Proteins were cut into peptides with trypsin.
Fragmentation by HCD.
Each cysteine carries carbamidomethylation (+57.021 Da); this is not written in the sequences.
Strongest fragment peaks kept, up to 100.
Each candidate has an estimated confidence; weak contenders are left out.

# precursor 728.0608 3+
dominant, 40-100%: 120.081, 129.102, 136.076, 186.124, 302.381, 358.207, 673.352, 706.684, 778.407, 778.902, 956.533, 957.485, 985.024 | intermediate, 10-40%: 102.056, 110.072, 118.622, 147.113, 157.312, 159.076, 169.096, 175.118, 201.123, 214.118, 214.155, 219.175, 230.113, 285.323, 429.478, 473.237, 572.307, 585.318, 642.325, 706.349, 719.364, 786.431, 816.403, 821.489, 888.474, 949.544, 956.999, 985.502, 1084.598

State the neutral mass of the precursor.
From (m/z − 1.00728) × 3 we get 2181.161 Da.

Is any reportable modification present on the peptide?
Nope.

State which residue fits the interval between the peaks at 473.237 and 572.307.
For a gap of 99.070, the match is valine (V), with residue mass 99.068.

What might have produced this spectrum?
NVSQEAKDLIQGLLTVDPNK
Confidence: very strong, 99%
Close rivals: nothing close

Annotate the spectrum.
immonium E: 102.056
y1-H2O+: 129.102
y1+: 147.113
a2+: 186.124
b2+: 214.118
y3+: 358.207
y4+: 473.237
y5+: 572.307
b12++: 642.325
y6+: 673.352
y7+: 786.431
y9+: 956.533
y18++: 985.024
b9+: 985.502
y10+: 1084.598